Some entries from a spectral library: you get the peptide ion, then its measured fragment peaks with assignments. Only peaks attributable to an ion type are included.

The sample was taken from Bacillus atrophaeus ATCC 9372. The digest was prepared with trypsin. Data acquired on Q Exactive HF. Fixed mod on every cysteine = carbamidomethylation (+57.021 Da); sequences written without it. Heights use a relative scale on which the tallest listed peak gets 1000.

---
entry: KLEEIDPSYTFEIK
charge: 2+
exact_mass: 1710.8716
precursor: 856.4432
mz: [120.081,129.102,130.086,136.076,147.113,242.187,260.196,353.221,371.230,372.178,613.358,728.379,984.504,1057.515,1099.520,1341.667,1452.673,1453.700,1470.708,1583.785]
ab: [159,653,102,108,222,133,224,129,131,88,171,470,1000,104,305,132,211,188,253,133]
annotation: ["immonium F","y1-H2O","y1-NH3","immonium Y","y1","b2","y2","b3-H2O","b3","internal LEE","b5","b6","y8","b9-H2O","y9","y11","b12","y12-NH3","y12","y13"]
P(correct): 0.99